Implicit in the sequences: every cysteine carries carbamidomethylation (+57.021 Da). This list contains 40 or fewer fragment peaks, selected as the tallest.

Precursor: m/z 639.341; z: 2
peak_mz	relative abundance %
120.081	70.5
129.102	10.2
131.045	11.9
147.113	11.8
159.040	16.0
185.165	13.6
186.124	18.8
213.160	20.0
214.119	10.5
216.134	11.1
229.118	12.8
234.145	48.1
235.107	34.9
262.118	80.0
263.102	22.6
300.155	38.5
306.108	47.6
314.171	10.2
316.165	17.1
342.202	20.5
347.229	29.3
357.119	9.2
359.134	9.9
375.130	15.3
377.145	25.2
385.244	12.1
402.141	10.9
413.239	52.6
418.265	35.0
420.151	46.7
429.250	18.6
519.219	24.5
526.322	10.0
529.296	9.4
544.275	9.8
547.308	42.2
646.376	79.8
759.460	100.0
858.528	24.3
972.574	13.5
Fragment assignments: y1 +K = 147.11, y2 +S = 234.15, y3 +L = 347.23, y4 +A = 418.27, y5 +E = 547.31, y6 +V = 646.38, y7 +I = 759.46, y8 +V = 858.53, y9 +N = 972.57, b1 +[Carbamyl]-D = 159.04, b2 +F = 306.11, b3 +N = 420.15, b4 +V = 519.22, y1-H2O = 129.10, y2-H2O = 216.13, y5-H2O = 529.30, b3-H2O = 402.14, a1 = 131.05, VI-CO internal = 185.17, NV-CO internal = 186.12, VI internal = 213.16, NV internal = 214.12, VE internal = 229.12, FN internal = 262.12, VEA internal = 300.16, EAL internal = 314.17, IVE internal = 342.20, IVEA internal = 413.24, F immonium = 120.08
Top hit: [Carbamyl]-DFNVIVEALSK, probability 0.99
Matched intensity: 83%; Cleavages seen: 10 of 10; Species: Homo sapiens; Precursor neutral mass: 1276.667 Da

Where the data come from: Species of origin: Homo sapiens. Sample details: clinical group: histologically normal; time: adult; material: CD4+ T cells; extract: basic reversed-phase peptide fractionation; method: basic reversed-phase fractionation, LTQ Orbitrap Elite; fraction: 15. These are HCD spectra.